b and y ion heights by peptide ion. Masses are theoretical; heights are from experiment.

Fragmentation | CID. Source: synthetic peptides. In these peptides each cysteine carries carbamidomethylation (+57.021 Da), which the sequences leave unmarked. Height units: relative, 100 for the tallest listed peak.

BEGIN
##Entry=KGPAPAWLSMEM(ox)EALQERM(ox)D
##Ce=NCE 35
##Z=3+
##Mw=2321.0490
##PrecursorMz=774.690
219.094 = 1 = y3 2+
226.137 = 1 = b5 2+
281.080 = 12 = y2
283.176 = 2 = b3
354.214 = 9 = b4
404.187 = 4 = y6 2+
411.237 = 4 = b8 2+
437.181 = 47 = y3
451.266 = 2 = b5
504.227 = 5 = y8 2+
520.273 = 3 = b10 2+
522.303 = 8 = b6
566.224 = 74 = y4
577.744 = 12 = y9 2+
584.795 = 8 = b11 2+
642.266 = 39 = y10 2+
658.312 = 33 = b12 2+
694.282 = 63 = y5
707.786 = 8 = y11 2+
708.383 = 97 = b7
722.834 = 50 = b13 2+
751.302 = 21 = y12 2+
758.352 = 100 = b14 2+
807.367 = 42 = y6
814.894 = 29 = b15 2+
821.467 = 17 = b8
878.404 = 48 = y7
878.923 = 48 = b16 2+
908.499 = 10 = b9
936.402 = 13 = y15 2+
1007.446 = 11 = y8
1020.447 = 4 = y17 2+
1021.495 = 85 = b18 2+
1039.539 = 13 = b10
1097.484 = 13 = y19 2+
1154.482 = 3 = y9
1168.582 = 8 = b11
1283.524 = 1 = y10
1315.617 = 16 = b12
1444.660 = 1 = b13
1501.597 = 7 = y12
1515.697 = 1 = b14
END

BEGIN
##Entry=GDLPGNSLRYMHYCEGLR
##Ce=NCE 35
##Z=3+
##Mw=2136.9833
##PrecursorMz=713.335
286.140 = 2 = b3
288.203 = 1 = y2
317.652 = 1 = y5 2+
345.224 = 4 = y3
383.193 = 1 = b4
399.184 = 1 = y6 2+
440.214 = 1 = b5
467.714 = 5 = y7 2+
474.267 = 2 = y4
533.234 = 1 = y8 2+
537.272 = 1 = b10 2+
554.257 = 1 = b6
602.793 = 3 = b11 2+
634.298 = 8 = y5
641.289 = 2 = b7
671.322 = 14 = b12 2+
692.816 = 4 = y10 2+
749.358 = 3 = y11 2+
752.854 = 2 = b13 2+
754.373 = 1 = b8
792.874 = 5 = y12 2+
797.361 = 13 = y6
832.869 = 2 = b14 2+
849.896 = 4 = y13 2+
878.406 = 18 = y14 2+
897.390 = 5 = b15 2+
910.474 = 2 = b9
925.901 = 1 = b16 2+
926.933 = 100 = y15 2+
934.420 = 7 = y7
982.443 = 2 = b17 2+
983.475 = 5 = y16 2+
1065.460 = 1 = y8
1073.537 = 1 = b10
1204.578 = 2 = b11
1228.524 = 1 = y9
1341.637 = 1 = b12
END

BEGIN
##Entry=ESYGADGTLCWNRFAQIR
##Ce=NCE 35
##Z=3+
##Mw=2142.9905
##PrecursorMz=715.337
217.082 = 1 = b2
244.153 = 1 = y4 2+
288.203 = 1 = y2
380.145 = 1 = b3
395.738 = 1 = y6 2+
416.262 = 1 = y3
437.167 = 1 = b4
452.759 = 3 = y7 2+
487.299 = 2 = y4
508.204 = 1 = b5
545.799 = 8 = y8 2+
623.231 = 2 = b6
625.814 = 19 = y9 2+
634.367 = 5 = y5
680.252 = 1 = b7
682.356 = 18 = y10 2+
732.880 = 8 = y11 2+
755.823 = 1 = b13 2+
761.391 = 51 = y12 2+
781.300 = 1 = b8
790.468 = 1 = y6
818.904 = 100 = y13 2+
829.357 = 1 = b14 2+
854.423 = 23 = y14 2+
864.875 = 1 = b15 2+
882.934 = 41 = y15 2+
894.384 = 1 = b9
904.511 = 1 = y7
928.905 = 1 = b16 2+
964.465 = 17 = y16 2+
985.447 = 1 = b17 2+
1007.981 = 2 = y17 2+
1054.415 = 1 = b10
1250.621 = 1 = y9
1363.705 = 1 = y10
END

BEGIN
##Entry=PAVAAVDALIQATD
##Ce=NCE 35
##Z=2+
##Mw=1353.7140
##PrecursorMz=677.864
235.092 = 9 = y2
268.166 = 5 = b3
306.130 = 10 = y3
339.203 = 4 = b4
410.240 = 13 = b5
434.188 = 54 = y4
509.308 = 57 = b6
547.272 = 47 = y5
624.335 = 15 = b7
660.356 = 50 = y6
695.372 = 31 = b8
731.393 = 7 = y7
808.456 = 47 = b9
846.420 = 56 = y8
921.540 = 100 = b10
945.489 = 8 = y9
1016.526 = 7 = y10
1049.599 = 30 = b11
1087.563 = 8 = y11
1120.636 = 28 = b12
1186.631 = 1 = y12
1221.684 = 1 = b13
END

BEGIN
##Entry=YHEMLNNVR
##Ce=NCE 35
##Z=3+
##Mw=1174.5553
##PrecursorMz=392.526
175.119 = 21 = y1
194.619 = 4 = y3 2+
251.640 = 37 = y4 2+
274.187 = 25 = y2
281.110 = 5 = b4 2+
301.130 = 6 = b2
308.182 = 9 = y5 2+
337.652 = 65 = b5 2+
373.703 = 8 = y6 2+
388.230 = 27 = y3
394.673 = 3 = b6 2+
430.172 = 5 = b3
438.224 = 2 = y7 2+
451.695 = 17 = b7 2+
501.229 = 9 = b8 2+
502.273 = 100 = y4
506.753 = 1 = y8 2+
561.213 = 45 = b4
615.357 = 5 = y5
674.297 = 22 = b5
788.340 = 3 = b6
902.383 = 1 = b7
END

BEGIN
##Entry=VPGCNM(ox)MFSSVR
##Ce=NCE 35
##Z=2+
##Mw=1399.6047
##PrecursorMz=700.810
254.150 = 1 = b3
274.187 = 1 = y2
361.219 = 2 = y3
414.181 = 2 = b4
437.202 = 1 = y7 2+
448.251 = 6 = y4
494.223 = 1 = y8 2+
528.224 = 1 = b5
574.238 = 1 = y9 2+
595.320 = 6 = y5
651.275 = 100 = y11 2+
675.259 = 1 = b6
726.360 = 4 = y6
806.299 = 1 = b7
873.396 = 2 = y7
953.368 = 3 = b8
987.439 = 6 = y8
1040.400 = 1 = b9
1127.432 = 1 = b10
1147.469 = 2 = y9
1204.491 = 9 = y10
1226.500 = 2 = b11
1301.544 = 1 = y11
END

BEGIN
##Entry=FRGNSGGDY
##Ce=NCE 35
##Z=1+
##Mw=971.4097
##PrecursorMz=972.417
297.108 = 1 = y2
304.177 = 2 = b2
354.130 = 1 = y3
361.198 = 1 = b3
411.151 = 1 = y4
475.241 = 1 = b4
498.183 = 1 = y5
562.273 = 1 = b5
612.226 = 1 = y6
619.295 = 1 = b6
669.247 = 2 = y7
676.316 = 2 = b7
791.343 = 100 = b8
825.349 = 1 = y8
END

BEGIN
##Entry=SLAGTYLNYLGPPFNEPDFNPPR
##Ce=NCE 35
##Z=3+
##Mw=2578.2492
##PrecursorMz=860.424
272.160 = 3 = b3
272.172 = 3 = y2
329.182 = 1 = b4
369.224 = 12 = y3
373.185 = 1 = y6 2+
430.230 = 4 = b5
483.267 = 4 = y4
486.233 = 3 = y8 2+
543.254 = 1 = y9 2+
593.293 = 4 = b6
630.336 = 4 = y5
706.377 = 11 = b7
742.352 = 79 = y13 2+
745.363 = 7 = y6
798.894 = 15 = y14 2+
820.420 = 14 = b8
842.416 = 100 = y7
880.426 = 11 = y15 2+
937.447 = 24 = y16 2+
971.458 = 11 = y8
983.483 = 10 = b9
1085.501 = 3 = y9
1096.567 = 27 = b10
1153.589 = 25 = b11
1154.555 = 25 = y20 2+
1190.074 = 5 = y21 2+
1250.642 = 1 = b12
1347.694 = 4 = b13
1494.763 = 4 = b14
1608.806 = 1 = b15
END

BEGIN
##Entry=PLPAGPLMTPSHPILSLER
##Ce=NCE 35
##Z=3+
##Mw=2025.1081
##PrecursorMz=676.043
209.126 = 1 = y3 2+
211.144 = 3 = b2
304.162 = 1 = y2
308.197 = 1 = b3
309.184 = 1 = y5 2+
379.234 = 1 = b4
414.253 = 2 = y7 2+
417.246 = 1 = y3
436.255 = 3 = b5
504.278 = 1 = y4
526.298 = 1 = y9 2+
533.308 = 1 = b6
574.825 = 2 = y10 2+
600.316 = 12 = b12 2+
617.362 = 1 = y5
625.349 = 3 = y11 2+
646.392 = 1 = b7
690.869 = 1 = y12 2+
705.384 = 1 = b14 2+
730.446 = 1 = y6
747.411 = 1 = y13 2+
777.433 = 1 = b8
795.937 = 10 = y14 2+
805.442 = 1 = b16 2+
824.448 = 12 = y15 2+
827.499 = 4 = y7
861.984 = 1 = b17 2+
878.480 = 1 = b9
908.493 = 100 = y17 2+
926.505 = 1 = b18 2+
964.557 = 1 = y8
965.035 = 1 = y18 2+
975.533 = 1 = b10
1051.589 = 1 = y9
1062.565 = 1 = b11
1148.642 = 1 = y10
1199.624 = 1 = b12
1249.690 = 1 = y11
1380.730 = 1 = y12
END

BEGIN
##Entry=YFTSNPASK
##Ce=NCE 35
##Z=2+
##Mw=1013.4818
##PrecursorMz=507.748
147.113 = 1 = y1
234.145 = 1 = y2
302.158 = 1 = y6 2+
305.182 = 1 = y3
311.139 = 15 = b2
352.682 = 1 = y7 2+
402.235 = 3 = y4
412.187 = 4 = b3
426.217 = 1 = y8 2+
499.219 = 100 = b4
516.278 = 1 = y5
603.310 = 6 = y6
613.262 = 1 = b5
704.357 = 44 = y7
710.314 = 1 = b6
781.352 = 1 = b7
851.426 = 2 = y8
868.384 = 1 = b8
END

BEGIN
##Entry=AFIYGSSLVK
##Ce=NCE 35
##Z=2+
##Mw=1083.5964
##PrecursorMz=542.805
219.113 = 32 = b2
246.181 = 2 = y2
267.168 = 1 = y5 2+
295.679 = 1 = y6 2+
332.197 = 30 = b3
359.265 = 1 = y3
377.211 = 1 = y7 2+
433.753 = 36 = y8 2+
446.297 = 4 = y4
495.260 = 19 = b4
507.287 = 3 = y9 2+
533.329 = 8 = y5
552.282 = 2 = b5
590.351 = 50 = y6
639.314 = 3 = b6
726.346 = 1 = b7
753.414 = 100 = y7
839.430 = 2 = b8
866.498 = 68 = y8
938.498 = 13 = b9
1013.567 = 1 = y9
END

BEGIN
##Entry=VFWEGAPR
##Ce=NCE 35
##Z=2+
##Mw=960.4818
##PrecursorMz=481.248
175.119 = 1 = y1
247.144 = 29 = b2
272.172 = 10 = y2
343.209 = 5 = y3
358.180 = 39 = y6 2+
400.230 = 37 = y4
431.714 = 6 = y7 2+
433.223 = 11 = b3
529.273 = 21 = y5
562.266 = 21 = b4
619.287 = 3 = b5
690.325 = 8 = b6
715.352 = 100 = y6
787.377 = 1 = b7
862.421 = 3 = y7
END